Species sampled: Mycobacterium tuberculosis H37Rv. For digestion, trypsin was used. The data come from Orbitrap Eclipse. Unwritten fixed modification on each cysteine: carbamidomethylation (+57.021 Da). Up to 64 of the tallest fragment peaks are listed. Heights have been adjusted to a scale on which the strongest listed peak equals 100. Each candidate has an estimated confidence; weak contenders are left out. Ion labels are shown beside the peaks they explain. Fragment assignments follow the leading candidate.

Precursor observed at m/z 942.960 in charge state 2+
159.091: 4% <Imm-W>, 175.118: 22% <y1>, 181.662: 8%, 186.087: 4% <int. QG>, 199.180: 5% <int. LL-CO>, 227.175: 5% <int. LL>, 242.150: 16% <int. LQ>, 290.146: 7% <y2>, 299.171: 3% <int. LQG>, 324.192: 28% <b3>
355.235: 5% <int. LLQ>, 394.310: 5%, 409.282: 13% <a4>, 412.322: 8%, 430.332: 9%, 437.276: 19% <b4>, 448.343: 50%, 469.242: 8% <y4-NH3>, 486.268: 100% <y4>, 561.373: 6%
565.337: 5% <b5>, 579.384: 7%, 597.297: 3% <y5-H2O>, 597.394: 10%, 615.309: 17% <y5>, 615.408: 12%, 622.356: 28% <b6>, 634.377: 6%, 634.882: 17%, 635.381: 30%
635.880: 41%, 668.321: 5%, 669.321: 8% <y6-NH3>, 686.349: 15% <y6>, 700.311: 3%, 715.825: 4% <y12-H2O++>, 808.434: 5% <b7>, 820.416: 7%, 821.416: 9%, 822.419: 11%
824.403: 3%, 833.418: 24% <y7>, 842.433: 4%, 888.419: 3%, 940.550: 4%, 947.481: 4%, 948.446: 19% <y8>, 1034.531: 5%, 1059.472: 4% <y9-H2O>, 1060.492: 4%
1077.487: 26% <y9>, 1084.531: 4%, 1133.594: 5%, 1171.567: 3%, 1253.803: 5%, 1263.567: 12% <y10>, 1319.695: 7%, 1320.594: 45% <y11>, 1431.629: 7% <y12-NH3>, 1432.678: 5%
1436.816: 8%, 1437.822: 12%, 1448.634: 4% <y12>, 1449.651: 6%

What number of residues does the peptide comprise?
16 amino acid residues.

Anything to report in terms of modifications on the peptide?
Yes. To be listed: cyclisation to pyroglutamate on the N-terminus.

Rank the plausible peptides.
(pyro)-QVLLQGWEDFAEPVDR
Confidence: almost certain

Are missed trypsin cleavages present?
Zero.

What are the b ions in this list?
b3, b4, b5, b6 and b7.

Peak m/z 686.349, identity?
Ion y6 is the peak at m/z 686.349: the last 6 residues (AEPVDR), charge 1+.

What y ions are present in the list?
y1, y2, y4, y5, y6, y7, y8, y9, y10, y11 and y12.